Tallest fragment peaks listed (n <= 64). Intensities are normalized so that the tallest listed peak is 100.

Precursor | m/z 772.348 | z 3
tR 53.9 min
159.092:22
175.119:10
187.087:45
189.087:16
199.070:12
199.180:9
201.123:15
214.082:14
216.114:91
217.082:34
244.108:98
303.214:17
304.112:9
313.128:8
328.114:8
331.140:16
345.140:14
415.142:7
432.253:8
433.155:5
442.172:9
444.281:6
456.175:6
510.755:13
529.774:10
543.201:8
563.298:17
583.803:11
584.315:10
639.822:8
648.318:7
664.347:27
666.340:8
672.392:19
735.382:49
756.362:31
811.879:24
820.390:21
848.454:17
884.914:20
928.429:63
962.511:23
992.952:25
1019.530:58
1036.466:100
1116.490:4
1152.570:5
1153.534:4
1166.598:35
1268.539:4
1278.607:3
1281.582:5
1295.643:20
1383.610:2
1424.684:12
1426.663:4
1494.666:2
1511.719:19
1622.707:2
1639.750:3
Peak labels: y2 +RK at 303.214 | y3 +E at 432.253 | y4 +M at 563.298 | y5 +T at 664.347 | y6 +A at 735.382 | y9 +GGI at 962.511 | y10 +G at 1019.530 | y11 +F at 1166.598 | y11 2+ at 583.803 | y12 +E at 1295.643 | y12 2+ at 648.318 | y13 +E at 1424.684 | y14 +S at 1511.719 | y14 2+ at 756.362 | y15 2+ +Q at 820.390 | y16 2+ +E at 884.914 | y17 2+ +S at 928.429 | y18 2+ +E at 992.952 | y19 2+ +S at 1036.466 | b2 +GW at 244.108 | b3 +S at 331.140 | y12-NH3 at 1278.607 | y15-NH3 2+ at 811.879 | b3-H2O at 313.128 | b4-H2O at 442.172 | a2 at 216.114 | int(SE-CO) at 189.087 | int(SE-H2O) at 199.070 | int(SE) at 217.082 | int(SES) at 304.112 | int(SEQ) at 345.140 | int(SESE) at 433.155 | imm(W) at 159.092
Leading candidate: GWSESEQSEEFGGGIATMERK
Reliability: secure, 99%
Modified residues: none; Elemental formula: C97H147N27O37S; Calculated mass: 2314.0172 Da; Share of listed intensity explained: 79%; Source protein: LIM domain and actin-binding protein 1 (Lima1, Q9ERG0)

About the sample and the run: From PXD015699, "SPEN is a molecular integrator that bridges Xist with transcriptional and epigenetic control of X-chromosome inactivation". The sample material stems from Mus musculus. The proteins were cleaved with trypsin. Instrument used: Q Exactive HF-X. Fragmentation used: HCD.